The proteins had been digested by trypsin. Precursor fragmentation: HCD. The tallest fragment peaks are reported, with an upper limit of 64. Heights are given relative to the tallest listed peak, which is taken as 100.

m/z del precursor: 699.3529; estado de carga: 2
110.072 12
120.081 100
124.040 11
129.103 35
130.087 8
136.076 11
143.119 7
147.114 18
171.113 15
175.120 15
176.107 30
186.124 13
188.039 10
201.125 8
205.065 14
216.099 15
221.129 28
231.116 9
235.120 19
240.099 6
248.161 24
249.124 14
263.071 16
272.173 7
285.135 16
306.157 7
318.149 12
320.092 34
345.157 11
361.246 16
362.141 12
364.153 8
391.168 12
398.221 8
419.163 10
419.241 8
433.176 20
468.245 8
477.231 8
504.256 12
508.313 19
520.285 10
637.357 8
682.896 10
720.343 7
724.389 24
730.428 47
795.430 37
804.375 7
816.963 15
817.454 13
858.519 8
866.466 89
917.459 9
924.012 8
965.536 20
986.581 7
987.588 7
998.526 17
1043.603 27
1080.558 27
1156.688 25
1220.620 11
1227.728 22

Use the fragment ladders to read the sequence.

A neutral mass of 1396.691 Da follows from the precursor at m/z 699.3529 with charge 2+.

The y-ion series, read from the C-terminus, with a start of 19.018 (water plus a proton):
y1 147.114: +128.096 = K
y2 248.161: +101.047 = T
y3 361.246: +113.085 = L/I
y4 508.313: +147.067 = F
y5 637.357: +129.044 = E
y6 724.389: +87.032 = S
y7 795.430: +71.041 = A
y8 866.466: +71.036 = A
y9 965.536: +99.070 = V
y10 1080.558: +115.022 = D
Step from the last y ion to MH+: 317.14 = unidentified residues

b ions read from the N-terminal end; the starting point is a proton (1.007):
b2 171.113: +170.106 = a mass that would fit A + V, or G + L/I
b3 318.149: +147.036 = M(+15.99)
b4 433.176: +115.027 = D

That gives (170.106 Da)M[Oxidation]DVAASEFLTK; these steps do not settle the rest. Mass does not tell L from I, so L stands for either.

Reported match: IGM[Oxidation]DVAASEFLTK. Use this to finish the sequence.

170.106 = IG (calculated 170.106)
Calculated mass 1396.691 Da; observed 1396.691 Da.

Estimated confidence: 0.99
Peak identities: imm F at 120.081; y1-H2O at 129.103; y1-NH3 at 130.087; a2 at 143.119; y1 at 147.114; b2 at 171.113; internal GM[Oxidation] at 205.065; y2 at 248.161; internal M[Oxidation]D at 263.071; b3 at 318.149; internal GM[Oxidation]D at 320.092; y3 at 361.246; internal M[Oxidation]DV at 362.141; internal SEF at 364.153; y7^2 at 398.221; internal GM[Oxidation]DV at 419.163; b4 at 433.176; b5-CH4SO at 468.245; y4 at 508.313; y5 at 637.357; y6 at 724.389; y7 at 795.430; y8 at 866.466; y9 at 965.536; y10 at 1080.558; y12-CH4SO at 1220.620